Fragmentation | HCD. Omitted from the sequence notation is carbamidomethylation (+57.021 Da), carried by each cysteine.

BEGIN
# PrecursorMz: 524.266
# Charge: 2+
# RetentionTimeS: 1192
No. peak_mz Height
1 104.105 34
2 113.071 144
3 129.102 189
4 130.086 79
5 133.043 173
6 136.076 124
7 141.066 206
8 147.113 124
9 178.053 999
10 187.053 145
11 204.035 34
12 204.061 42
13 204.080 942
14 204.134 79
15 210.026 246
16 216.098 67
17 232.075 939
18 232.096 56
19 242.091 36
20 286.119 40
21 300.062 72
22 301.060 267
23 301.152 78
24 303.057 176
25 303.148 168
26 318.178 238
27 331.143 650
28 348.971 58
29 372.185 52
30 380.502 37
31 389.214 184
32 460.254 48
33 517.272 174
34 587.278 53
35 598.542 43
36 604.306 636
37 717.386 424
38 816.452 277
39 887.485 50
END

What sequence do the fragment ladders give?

With a charge of 2+, the precursor at m/z 524.266 amounts to 1046.517 Da as a neutral molecule.

y series, read from the C-terminus, beginning at water plus a proton (19.018):
y1 147.113: +128.095 = K
y2 204.134: +57.021 = G
y3 318.178: +114.044 = N
y4 389.214: +71.036 = A
y5 460.254: +71.040 = A
y6 517.272: +57.018 = G
y7 604.306: +87.034 = S
y8 717.386: +113.080 = L/I
y9 816.452: +99.066 = V
y10 887.485: +71.033 = A
How far from the last y ion to MH+? 160.04 = C(+57.02)

The b ladder begins at 1.007 (a proton) and is read from the N-terminus:
b2 232.075: +231.068 = a gap that could be A + C(+57.02)
b3 331.143: +99.068 = V

Peptide match CAVLSGAANGK; calc. mass 1046.518 Da. Telling L from I takes more than these masses.

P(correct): 99%
What each peak is:
| m/z | ion |
|---|---|
| 204.08 | a2+ |
| 232.08 | b2+ |
| 331.14 | b3+ |
| 604.31 | y7+ |
| 717.39 | y8+ |
| 816.45 | y9+ |
| 318.18 | y3+ |
| 129.10 | y1-H2O+ |
| 389.21 | y4+ |
| 517.27 | y6+ |
| 133.04 | a1+ |
| 303.15 | a3+ |
| 147.11 | y1+ |
| 130.09 | y1-NH3+ |
| 204.13 | y2+ |
| 301.15 | y3-NH3+ |
| 216.10 | int. SGA |
| 587.28 | y7-NH3+ |
| 372.19 | y4-NH3+ |
| 887.49 | y10+ |
| 460.25 | y5+ |